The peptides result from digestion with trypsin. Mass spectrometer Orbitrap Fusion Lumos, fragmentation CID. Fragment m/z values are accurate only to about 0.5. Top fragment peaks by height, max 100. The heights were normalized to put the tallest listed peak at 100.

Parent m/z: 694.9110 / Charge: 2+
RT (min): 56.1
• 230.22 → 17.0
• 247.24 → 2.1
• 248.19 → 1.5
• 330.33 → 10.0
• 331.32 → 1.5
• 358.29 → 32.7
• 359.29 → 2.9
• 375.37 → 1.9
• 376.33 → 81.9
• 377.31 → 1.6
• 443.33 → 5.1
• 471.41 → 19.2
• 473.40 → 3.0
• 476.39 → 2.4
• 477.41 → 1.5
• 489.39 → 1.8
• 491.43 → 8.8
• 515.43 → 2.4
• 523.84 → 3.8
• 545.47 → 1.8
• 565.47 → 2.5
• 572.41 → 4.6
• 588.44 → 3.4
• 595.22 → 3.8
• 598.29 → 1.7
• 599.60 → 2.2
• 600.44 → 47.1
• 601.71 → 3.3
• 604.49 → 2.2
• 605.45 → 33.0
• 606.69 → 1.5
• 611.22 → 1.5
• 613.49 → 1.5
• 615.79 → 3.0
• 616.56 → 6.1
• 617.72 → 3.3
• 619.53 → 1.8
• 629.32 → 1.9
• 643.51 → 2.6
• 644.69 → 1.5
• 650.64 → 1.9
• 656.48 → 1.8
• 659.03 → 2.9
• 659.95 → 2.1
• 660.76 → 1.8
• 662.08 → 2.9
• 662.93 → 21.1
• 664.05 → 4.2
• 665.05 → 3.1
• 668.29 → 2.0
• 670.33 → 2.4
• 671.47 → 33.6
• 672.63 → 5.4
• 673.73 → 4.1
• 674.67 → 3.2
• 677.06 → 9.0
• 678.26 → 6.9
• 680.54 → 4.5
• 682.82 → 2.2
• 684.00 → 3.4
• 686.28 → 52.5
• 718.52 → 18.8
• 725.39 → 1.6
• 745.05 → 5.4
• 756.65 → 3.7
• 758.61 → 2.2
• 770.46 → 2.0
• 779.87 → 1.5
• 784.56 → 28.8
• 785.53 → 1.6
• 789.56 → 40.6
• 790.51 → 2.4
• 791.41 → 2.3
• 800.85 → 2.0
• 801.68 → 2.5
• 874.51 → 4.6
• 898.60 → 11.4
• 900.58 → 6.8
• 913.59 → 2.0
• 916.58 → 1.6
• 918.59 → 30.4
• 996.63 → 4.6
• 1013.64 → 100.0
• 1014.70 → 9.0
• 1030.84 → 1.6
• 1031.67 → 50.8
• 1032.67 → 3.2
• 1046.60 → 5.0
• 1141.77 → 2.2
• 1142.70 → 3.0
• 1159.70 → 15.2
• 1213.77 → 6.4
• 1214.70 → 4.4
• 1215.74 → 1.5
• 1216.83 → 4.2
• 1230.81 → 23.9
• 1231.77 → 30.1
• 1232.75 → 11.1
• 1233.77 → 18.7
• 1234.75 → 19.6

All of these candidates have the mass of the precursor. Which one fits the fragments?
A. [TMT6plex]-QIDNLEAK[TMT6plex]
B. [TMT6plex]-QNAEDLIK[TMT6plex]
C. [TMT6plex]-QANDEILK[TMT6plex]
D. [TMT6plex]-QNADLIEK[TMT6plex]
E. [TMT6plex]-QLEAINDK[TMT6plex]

Answer E: [TMT6plex]-QLEAINDK[TMT6plex]. Matching the b and y ions to the spectrum gives 6 for A, 8 for B, 6 for C, 4 for D and 14 for E.

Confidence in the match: 0.99
Fragment annotation: 1013.64 (b7) | 376.33 (y1) | 686.28 (precursor-18(2+)) | 1031.67 (y7) | 600.44 (b3) | 789.56 (y5) | 671.47 (b4) | 605.45 (y3) | 358.29 (b1) | 918.59 (y6) | 784.56 (b5) | 471.41 (b2) | 718.52 (y4) | 898.60 (b6) | 330.33 (a1) | 1014.70 (b7 13C) | 491.43 (y2) | 900.58 (y6-18) | 672.63 (b4 13C) | 443.33 (a2) | 572.41 (a3) | 996.63 (b7-17) | 588.44 (y3-17) | 1032.67 (y7 13C) | 473.40 (y2-18) | 643.51 (a4) | 790.51 (y5 13C) | 785.53 (b5 13C) | 377.31 (y1 13C)